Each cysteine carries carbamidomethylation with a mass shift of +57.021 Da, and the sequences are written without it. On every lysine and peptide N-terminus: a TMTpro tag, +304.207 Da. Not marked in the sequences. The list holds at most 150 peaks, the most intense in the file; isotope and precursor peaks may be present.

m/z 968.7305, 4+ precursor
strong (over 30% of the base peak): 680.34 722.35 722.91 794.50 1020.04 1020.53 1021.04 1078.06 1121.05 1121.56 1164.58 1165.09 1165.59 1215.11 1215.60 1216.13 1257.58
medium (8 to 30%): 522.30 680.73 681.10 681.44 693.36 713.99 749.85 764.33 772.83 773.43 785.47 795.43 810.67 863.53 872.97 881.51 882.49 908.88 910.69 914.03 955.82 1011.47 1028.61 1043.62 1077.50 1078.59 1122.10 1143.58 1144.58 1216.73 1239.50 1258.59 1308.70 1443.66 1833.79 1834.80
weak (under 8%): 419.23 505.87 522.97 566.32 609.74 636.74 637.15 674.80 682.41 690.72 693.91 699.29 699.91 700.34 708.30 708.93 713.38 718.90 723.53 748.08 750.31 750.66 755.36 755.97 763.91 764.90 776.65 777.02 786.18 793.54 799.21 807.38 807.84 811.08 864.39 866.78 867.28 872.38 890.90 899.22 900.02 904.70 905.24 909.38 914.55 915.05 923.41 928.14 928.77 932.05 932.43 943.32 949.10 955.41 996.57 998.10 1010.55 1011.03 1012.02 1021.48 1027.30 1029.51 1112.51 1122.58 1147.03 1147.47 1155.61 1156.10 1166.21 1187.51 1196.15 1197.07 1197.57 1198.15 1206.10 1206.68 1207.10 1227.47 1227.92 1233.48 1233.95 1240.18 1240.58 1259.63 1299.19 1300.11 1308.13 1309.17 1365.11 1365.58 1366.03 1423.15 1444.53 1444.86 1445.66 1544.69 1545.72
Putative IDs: {"NFDLSFDNWTSSDPDEQAILNDGKEHLR": 0.99}
Mods: only the fixed ones
Calculated mass: 3870.8946 Da
Matched intensity: 42%
Cleavages seen: 16 of 27
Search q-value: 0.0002
Neutral mass: 3870.893 Da
Order not fixed by the main ion series: D3-L4, P14-D15, E16-Q17, A18-I19, L20-D22, G23-R28
Peak assignments: y15++ = 1020.04, y19++ = 1215.60, y18++ = 1165.09, b9++ = 722.35, y17++ = 1121.56, b8 = 1257.58, b4 = 794.50, y15+++ = 680.34, b5 = 881.51, y16++ = 1077.50, b7 = 1143.58, b8 isotope = 1258.59, y21+++ = 910.69, y9++ = 693.36, y19+++ = 810.67, b9 or b23++ = 1443.66, b6 = 1028.61, y6 = 1043.62, y6++ = 522.30, b4 isotope = 795.43, b13 = 1833.79, y11++ = 785.47, b5 isotope = 882.49, b8-H2O = 1239.50, b13 isotope = 1834.80, b7 isotope = 1144.58, b5-H2O = 863.53, y13++ = 914.03, b6 isotope = 1029.51, b6-H2O = 1010.55, b10 = 1544.69, b2 = 566.32, b10 isotope = 1545.72, b1 = 419.23

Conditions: Species sampled: Streptomyces formicae. The sample: material: whole-cell biomass; medium: SFM agar; time: 5 days growth. Proteolysis: trypsin. Instrument: Orbitrap Eclipse (fragmentation by CID). Fragment m/z values are accurate only to about 0.5.